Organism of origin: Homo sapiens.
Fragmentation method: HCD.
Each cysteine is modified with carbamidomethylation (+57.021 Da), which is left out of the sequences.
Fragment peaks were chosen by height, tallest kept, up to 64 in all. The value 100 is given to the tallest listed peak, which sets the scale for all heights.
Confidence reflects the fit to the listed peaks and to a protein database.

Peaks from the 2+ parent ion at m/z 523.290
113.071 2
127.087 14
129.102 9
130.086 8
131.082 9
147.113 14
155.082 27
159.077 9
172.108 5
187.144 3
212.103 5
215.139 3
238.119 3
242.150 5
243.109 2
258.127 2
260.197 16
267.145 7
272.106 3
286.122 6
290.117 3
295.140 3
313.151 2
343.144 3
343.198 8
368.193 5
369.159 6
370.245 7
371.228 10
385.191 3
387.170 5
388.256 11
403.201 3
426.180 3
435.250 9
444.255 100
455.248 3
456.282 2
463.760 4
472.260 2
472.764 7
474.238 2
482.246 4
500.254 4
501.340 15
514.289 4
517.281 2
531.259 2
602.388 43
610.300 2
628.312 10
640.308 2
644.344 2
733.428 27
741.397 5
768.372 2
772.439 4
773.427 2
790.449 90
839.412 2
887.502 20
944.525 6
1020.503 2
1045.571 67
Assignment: TGPGMTLQLK - 99%
PTMs: none
Theoretical neutral mass: 1044.5638 Da
Share of listed intensity explained: 91%
Protein match: Surfactant-associated protein 2 (SFTA2, Q6UW10)
Location: 20-29
Protein's organism: Homo sapiens
Measured neutral mass: 1044.565 Da
Matched peaks: internal-GP-CO = 127.087 | y1-H2O = 129.102 | y1-NH3 = 130.086 | a2 = 131.082 | y1 = 147.113 | internal-GP = 155.082 | b2 = 159.077 | internal-TL-CO = 187.144 | internal-GPG = 212.103 | internal-TL = 215.139 | b3-H2O = 238.119 | internal-LQ = 242.150 | y2 = 260.197 | internal-GMT-H2O = 272.106 | internal-PGM = 286.122 | internal-GMT = 290.117 | b4-H2O = 295.140 | b4 = 313.151 | internal-GPGM = 343.144 | internal-TLQ = 343.198 | y3-H2O = 370.245 | y3-NH3 = 371.228 | internal-PGMT = 387.170 | y3 = 388.256 | internal-GMTL = 403.201 | b5-H2O = 426.180 | y8-H2O^2 = 435.250 | y8^2 = 444.255 | internal-TLQL = 456.282 | y9-H2O^2 = 463.760 | y9^2 = 472.764 | internal-MTLQ = 474.238 | internal-PGMTL = 500.254 | y4 = 501.340 | prec-H2O^2 = 514.289 | y5 = 602.388 | internal-PGMTLQ = 628.312 | b7-H2O = 640.308 | y6 = 733.428 | b8-H2O = 768.372 | y7-H2O = 772.439 | y7-NH3 = 773.427 | y7 = 790.449 | y8 = 887.502 | y9 = 944.525 | prec = 1045.571